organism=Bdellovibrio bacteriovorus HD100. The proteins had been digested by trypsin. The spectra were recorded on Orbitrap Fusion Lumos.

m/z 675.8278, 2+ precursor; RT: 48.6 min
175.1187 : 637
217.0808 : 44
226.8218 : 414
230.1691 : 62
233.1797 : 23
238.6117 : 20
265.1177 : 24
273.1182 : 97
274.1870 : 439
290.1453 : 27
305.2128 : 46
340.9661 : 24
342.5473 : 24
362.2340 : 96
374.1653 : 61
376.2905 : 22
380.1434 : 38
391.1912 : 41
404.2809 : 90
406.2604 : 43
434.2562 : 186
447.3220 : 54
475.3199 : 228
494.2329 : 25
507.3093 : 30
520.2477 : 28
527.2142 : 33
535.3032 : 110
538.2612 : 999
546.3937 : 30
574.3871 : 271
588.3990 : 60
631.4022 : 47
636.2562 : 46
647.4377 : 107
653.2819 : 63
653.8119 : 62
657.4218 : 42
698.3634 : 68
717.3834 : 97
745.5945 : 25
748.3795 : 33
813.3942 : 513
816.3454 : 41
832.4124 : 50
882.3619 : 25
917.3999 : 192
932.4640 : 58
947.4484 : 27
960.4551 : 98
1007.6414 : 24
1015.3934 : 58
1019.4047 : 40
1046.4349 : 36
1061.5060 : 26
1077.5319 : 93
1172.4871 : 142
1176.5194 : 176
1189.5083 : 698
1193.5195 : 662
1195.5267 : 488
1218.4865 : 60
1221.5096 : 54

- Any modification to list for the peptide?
  Yes, a TMTpro tag on the N-terminus.

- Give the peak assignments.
  175.1187 y(1) +R
290.1453 y(2) +D
391.1912 y(3) +T
538.2612 y(4) +F
653.2819 y(5) +D
816.3454 y(6) +Y
917.3999 y(7) +T
434.2562 b(1) +(tmtpro)-E
535.3032 b(2) +T
698.3634 b(3) +Y
813.3942 b(4) +D
960.4551 b(5) +F
1061.5060 b(6) +T
1176.5194 b(7) +D
273.1182 y(2)-NH3
374.1653 y(3)-NH3
520.2477 y(4)-H2O
636.2562 y(5)-NH3
406.2604 a(1)
507.3093 a(2)
932.4640 a(5)
217.0808 internal-TD
265.1177 internal-TY
380.1434 internal-TYD
527.2142 internal-TYDF
305.2128 tag ion

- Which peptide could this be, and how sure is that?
  (tmtpro)-ETYDFTDR [0.99]
Another precursor seems to contribute: (tmtpro)-VDDGGTLDVR, 2+, precursor 675.86. Ions: y(2) 274.1870, y(7) 717.3834, b(5) 748.3795, y(8) 832.4124, b(8) 1077.5319